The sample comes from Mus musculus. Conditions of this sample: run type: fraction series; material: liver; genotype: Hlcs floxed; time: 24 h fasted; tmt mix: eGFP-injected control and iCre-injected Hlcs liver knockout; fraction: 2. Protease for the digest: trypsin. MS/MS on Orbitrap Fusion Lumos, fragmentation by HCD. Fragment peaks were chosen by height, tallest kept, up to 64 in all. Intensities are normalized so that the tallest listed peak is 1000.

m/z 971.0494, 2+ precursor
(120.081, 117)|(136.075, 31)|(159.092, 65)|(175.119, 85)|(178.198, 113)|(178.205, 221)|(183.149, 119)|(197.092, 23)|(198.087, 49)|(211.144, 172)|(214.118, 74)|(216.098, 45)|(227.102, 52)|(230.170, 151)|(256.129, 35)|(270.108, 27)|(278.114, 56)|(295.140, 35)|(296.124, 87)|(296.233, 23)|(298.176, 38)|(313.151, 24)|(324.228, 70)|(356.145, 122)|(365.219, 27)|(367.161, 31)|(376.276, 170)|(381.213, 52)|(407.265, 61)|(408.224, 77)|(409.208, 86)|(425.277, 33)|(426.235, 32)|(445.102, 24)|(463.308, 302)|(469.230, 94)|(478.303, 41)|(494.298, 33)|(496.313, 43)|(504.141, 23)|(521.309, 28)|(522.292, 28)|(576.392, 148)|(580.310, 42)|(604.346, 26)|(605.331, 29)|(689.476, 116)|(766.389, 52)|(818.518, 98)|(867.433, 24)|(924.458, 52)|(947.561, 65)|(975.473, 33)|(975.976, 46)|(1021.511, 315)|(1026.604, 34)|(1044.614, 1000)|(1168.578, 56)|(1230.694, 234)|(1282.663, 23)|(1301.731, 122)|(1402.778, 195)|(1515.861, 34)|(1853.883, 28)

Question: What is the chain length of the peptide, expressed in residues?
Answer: Residue count: 15.

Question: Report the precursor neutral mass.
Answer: It comes to 1940.084 Da, via (m/z − 1.00728) × 2.

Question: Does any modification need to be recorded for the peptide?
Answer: Yes. What should be reported: a TMT 6/10/11-plex tag on K15.

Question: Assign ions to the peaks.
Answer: 1044.614 y_7, 463.308 y_2, 1230.694 y_8, 1402.778 y_10, 211.144 internal PL, 376.276 y_1, 230.170 tag ion, 576.392 y_3, 356.145 internal PEE, 1301.731 y_9, 183.149 internal PL-CO, 689.476 y_4, 818.518 y_5, 469.230 internal PEEL, 296.124 b_3-NH3, 409.208 b_4-NH3, 408.224 b_4-H2O, 324.228 internal PLI, 159.092 Imm-W, 947.561 y_6, 227.102 internal PE, 198.087 b_2-H2O, 216.098 b_2, 496.313 internal PLITA, 298.176 internal SPL, 295.140 b_3-H2O, 1515.861 y_11, 1026.604 y_7-H2O, 425.277 internal PLIT, 426.235 b_4, 522.292 b_5-NH3, 521.309 b_5-H2O, 313.151 b_3

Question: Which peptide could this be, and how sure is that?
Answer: QSPLITAWPEELISK(tmt)
Confidence: firm

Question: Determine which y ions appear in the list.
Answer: y1, y2, y3, y4, y5, y6, y7, y8, y9, y10 and y11.